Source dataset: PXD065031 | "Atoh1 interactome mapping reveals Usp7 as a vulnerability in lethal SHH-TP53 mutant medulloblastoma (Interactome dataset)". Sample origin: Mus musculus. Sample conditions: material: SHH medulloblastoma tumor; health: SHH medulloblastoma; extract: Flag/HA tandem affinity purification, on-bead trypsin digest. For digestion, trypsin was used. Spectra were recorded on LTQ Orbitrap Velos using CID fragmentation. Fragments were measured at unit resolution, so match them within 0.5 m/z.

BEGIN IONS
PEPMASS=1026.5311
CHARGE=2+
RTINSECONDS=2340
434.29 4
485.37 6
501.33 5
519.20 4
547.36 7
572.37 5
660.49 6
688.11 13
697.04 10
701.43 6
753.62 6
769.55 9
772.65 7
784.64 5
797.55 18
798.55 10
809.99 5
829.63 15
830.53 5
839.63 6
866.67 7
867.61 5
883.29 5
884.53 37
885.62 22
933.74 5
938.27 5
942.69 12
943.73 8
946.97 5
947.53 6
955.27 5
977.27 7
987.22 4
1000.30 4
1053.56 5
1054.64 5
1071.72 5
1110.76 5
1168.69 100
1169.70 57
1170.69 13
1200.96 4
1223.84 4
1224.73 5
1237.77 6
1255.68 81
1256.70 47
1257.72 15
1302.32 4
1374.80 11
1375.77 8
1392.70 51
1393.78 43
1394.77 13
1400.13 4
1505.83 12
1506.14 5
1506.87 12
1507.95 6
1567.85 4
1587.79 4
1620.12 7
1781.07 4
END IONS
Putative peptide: AAQYLLHSPELGASEAAAPR - 0.99
Modifications: none; Chemical formula: C90H142N26O29; Monoisotopic mass: 2051.0436 Da; Mass error: +2.0 ppm; Intensity explained: 77%; Backbone bonds with an ion: 11 of 19; Protein match: Transcription factor Atoh1 (Atoh1, P48985); Position in protein: 75-94; Observed mass: 2051.048 Da
Fragment annotation:
* 434.29 = b4
* 485.37 = y5
* 547.36 = b5
* 660.49 = b6
* 688.11 = y14-H2O^2
* 697.04 = y14^2
* 701.43 = y7
* 753.62 = y15^2
* 769.55 = a7
* 797.55 = b7
* 798.55 = b7 M+1
* 809.99 = y16^2
* 829.63 = y9
* 830.53 = y9 M+1
* 866.67 = b8-H2O
* 884.53 = b8
* 885.62 = b8 M+1
* 942.69 = y10
* 943.73 = y10 M+1
* 1053.56 = y11-H2O
* 1071.72 = y11
* 1110.76 = b10
* 1168.69 = y12
* 1169.70 = y12 M+1
* 1223.84 = b11
* 1237.77 = y13-H2O
* 1255.68 = y13
* 1256.70 = y13 M+1
* 1374.80 = y14-H2O
* 1392.70 = y14
* 1393.78 = y14 M+1
* 1505.83 = y15
* 1567.85 = b15
* 1781.07 = b18